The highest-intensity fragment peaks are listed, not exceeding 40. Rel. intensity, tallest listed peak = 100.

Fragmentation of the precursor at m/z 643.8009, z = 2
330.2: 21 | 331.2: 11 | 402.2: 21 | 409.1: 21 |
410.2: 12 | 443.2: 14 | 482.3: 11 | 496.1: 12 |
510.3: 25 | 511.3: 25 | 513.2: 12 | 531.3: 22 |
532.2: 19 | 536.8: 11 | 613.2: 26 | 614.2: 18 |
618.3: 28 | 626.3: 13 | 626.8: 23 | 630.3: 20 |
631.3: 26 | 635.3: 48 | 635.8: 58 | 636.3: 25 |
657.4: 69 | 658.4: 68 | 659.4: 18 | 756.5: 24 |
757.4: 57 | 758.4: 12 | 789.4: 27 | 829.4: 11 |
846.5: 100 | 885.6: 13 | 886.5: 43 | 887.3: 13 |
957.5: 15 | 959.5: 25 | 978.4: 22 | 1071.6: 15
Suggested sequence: TDNAEVFTYAR
Conf.: 0.99
Source protein: ER membrane protein complex subunit 2 (AB1Y20_023105, A0AB34JD48); Position in protein: 287-297; Species: Prymnesium parvum; Neutral mass: 1285.587 Da; Residues the ladder does not order: T1-N3, Y9-R11
Peak identities: [(409.1, "y3"), (510.3, "y4"), (657.4, "y5"), (756.5, "y6"), (885.6, "y7"), (331.2, "b3"), (402.2, "b4"), (531.3, "b5"), (630.3, "b6"), (513.2, "b5-H2O"), (613.2, "b6-NH3")]

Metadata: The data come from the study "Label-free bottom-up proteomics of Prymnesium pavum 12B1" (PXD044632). Material from Prymnesium parvum was analysed. Recorded for this sample: strain: 12B1; material: lyophilized cell pellet; extract: tryptic peptides (urea/SDS lysate). Proteins were subjected to digestion with trypsin. Instrument = Orbitrap Fusion; fragmentation = CID. The fragment scans are low resolution (about ±0.5 m/z).